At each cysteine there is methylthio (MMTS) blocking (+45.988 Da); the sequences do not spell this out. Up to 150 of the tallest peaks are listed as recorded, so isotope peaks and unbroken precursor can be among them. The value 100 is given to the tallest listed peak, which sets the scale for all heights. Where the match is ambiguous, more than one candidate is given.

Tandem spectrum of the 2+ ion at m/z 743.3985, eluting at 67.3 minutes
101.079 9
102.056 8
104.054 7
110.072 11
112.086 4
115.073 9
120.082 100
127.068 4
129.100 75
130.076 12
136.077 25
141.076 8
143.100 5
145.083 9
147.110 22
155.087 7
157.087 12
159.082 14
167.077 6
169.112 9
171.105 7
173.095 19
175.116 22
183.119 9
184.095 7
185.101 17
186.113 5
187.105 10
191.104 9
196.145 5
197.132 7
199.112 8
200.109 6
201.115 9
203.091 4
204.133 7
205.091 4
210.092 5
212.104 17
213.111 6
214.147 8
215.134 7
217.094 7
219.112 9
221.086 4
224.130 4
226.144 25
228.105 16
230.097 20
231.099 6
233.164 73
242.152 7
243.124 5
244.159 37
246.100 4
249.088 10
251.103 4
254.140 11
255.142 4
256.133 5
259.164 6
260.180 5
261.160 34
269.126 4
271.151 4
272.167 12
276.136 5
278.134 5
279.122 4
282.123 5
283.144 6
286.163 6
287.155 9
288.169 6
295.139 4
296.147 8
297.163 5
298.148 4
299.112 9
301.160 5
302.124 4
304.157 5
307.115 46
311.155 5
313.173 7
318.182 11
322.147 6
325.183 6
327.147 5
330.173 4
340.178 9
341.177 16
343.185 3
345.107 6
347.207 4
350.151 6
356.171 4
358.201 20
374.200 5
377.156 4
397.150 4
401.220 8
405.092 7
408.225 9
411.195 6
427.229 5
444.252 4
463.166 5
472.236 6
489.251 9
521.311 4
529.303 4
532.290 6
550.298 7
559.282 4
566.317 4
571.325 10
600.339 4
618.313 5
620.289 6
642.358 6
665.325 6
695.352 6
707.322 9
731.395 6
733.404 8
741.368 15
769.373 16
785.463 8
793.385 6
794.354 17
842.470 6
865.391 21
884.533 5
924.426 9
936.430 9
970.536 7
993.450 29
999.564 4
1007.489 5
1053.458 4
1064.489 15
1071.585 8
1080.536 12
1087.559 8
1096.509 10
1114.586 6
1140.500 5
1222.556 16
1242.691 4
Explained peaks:
m/z 175.116: y1
m/z 571.325: y5
m/z 642.358: y6
m/z 842.470: y8
m/z 970.536: y10
m/z 1071.585: y11
m/z 173.095: b2
m/z 102.056: E immonium
m/z 112.086: R-NH3 immonium
Candidate peptides:
- TALETGASLAPGELR: 90%
Modified residues: none; Calculated mass: 1484.7835 Da; Precursor mass error: -0.7 ppm; Intensity explained: 6%; Bonds covered: 7 of 14; Measured neutral mass: 1484.782 Da; Residues the ladder does not order: T1-A2, L3-E4, G6-A7, S8-L9, P11-L14

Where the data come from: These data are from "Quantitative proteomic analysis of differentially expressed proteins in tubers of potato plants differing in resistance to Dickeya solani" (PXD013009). Origin (species): Solanum tuberosum. Experimental condition: material: tuber tissue. Digestion protease: trypsin. Spectrometer: Q Exactive.